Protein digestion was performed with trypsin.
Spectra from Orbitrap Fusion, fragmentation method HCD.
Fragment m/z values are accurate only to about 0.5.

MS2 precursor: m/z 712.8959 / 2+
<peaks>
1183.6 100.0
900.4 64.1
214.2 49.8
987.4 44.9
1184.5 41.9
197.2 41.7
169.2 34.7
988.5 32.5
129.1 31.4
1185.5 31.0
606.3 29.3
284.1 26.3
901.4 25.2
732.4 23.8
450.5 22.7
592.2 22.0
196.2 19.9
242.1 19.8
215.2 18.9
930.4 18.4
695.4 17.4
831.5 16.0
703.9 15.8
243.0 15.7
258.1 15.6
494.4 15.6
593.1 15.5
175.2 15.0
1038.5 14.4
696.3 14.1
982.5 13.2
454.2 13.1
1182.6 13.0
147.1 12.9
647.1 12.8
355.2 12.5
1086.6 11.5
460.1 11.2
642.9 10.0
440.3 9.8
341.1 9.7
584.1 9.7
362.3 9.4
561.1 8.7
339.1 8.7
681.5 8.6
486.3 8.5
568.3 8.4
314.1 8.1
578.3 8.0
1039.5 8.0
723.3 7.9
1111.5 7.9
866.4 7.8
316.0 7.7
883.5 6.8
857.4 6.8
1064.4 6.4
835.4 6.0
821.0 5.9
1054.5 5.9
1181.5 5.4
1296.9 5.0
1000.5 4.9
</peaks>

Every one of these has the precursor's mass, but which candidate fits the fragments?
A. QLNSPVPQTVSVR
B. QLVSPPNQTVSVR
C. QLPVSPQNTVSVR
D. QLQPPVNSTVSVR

C, which is QLPVSPQNTVSVR. Matches (b and y ions) = 9 for A, 11 for B, 14 for C and 8 for D.

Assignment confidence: 0.99
Peak assignments: [(175.2, "y1"), (460.1, "y4"), (561.1, "y5"), (900.4, "y8"), (987.4, "y9"), (494.4, "y9²⁺"), (1086.6, "y10"), (1183.6, "y11"), (592.2, "y11²⁺"), (1296.9, "y12"), (242.1, "b2"), (339.1, "b3"), (1064.4, "b10"), (883.5, "y8-NH3"), (732.4, "b7-H2O"), (214.2, "a2"), (703.9, "p-H2O²⁺"), (901.4, "y8 13C"), (988.5, "y9 13C"), (1184.5, "y11 13C")]